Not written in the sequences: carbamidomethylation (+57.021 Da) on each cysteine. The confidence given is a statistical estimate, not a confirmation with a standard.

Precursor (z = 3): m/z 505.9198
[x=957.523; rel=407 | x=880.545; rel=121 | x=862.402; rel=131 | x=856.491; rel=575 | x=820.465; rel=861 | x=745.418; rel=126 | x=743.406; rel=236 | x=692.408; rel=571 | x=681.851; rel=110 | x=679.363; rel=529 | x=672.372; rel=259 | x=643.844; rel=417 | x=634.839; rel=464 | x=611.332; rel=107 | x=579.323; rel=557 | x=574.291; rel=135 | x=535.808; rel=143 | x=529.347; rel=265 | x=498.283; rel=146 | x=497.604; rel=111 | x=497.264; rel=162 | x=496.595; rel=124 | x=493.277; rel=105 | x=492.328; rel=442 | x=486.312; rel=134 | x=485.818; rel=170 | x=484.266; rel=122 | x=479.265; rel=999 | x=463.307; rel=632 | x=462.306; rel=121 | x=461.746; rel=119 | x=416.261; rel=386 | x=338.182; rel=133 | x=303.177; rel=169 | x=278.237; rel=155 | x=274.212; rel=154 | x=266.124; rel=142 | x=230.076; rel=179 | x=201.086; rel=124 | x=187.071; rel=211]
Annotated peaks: {"y2 +QR": 303.177, "y3 +L": 416.261, "y4 +L": 529.347, "y5 +Y": 692.408, "y6 +Q": 820.465, "y7 +H": 957.523, "y7(2+)": 479.265, "y8(2+) +I": 535.808, "y9(2+) +S": 579.323, "y10(2+) +E": 643.844, "y11(2+) +A": 679.363, "b2 +(carb)-DA": 230.076, "y10-18(2+)": 634.839, "int(AE)": 201.086, "int(HQ)": 266.124, "int(SIH)": 338.182}
Peptide call: (carb)-DAESIHQYLLQR [near certain, 99%]
PTMs: carbamylation on the N-terminus
Elemental formula: C65H102N20O22
Neutral mass: 1514.738 Da
Residues the ladder does not order: Q11-R12

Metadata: The biological material was derived from Homo sapiens. The digest was prepared with trypsin. Note that fragmentation was by HCD.